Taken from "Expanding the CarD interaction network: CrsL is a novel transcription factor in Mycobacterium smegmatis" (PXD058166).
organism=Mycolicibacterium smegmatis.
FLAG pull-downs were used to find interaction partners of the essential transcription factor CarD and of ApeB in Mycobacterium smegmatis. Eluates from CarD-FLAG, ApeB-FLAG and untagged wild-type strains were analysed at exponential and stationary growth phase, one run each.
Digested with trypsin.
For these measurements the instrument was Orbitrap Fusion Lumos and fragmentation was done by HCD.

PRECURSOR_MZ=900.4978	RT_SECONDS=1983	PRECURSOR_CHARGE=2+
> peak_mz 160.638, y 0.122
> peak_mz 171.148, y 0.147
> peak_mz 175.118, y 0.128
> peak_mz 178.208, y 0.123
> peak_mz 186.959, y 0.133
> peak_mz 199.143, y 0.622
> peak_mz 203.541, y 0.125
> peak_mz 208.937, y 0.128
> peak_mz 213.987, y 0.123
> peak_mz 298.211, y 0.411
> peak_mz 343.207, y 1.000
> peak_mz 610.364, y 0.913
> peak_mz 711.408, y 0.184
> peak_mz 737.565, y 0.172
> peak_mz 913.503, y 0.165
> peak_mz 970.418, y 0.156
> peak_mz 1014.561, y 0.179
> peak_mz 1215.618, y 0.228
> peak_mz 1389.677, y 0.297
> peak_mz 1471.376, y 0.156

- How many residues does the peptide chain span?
  It has 18 residues.

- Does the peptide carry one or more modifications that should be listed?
  Negative.

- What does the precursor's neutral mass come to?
  (m/z − 1.00728) × 2 = 1798.981 Da.

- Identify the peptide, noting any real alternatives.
  VVVLSSNSTTTTPAVPAR
Confidence in the match: confident, 99%

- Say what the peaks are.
  y3 343.207
y6 610.364
b2 199.143
b3 298.211
y14 1389.677
y12 1215.618
y7 711.408
y10 1014.561
y9 913.503
a2 171.148
y1 175.118

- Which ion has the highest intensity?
  What appears at m/z 343.207 is y3, namely the last 3 residues (PAR), charge 1+.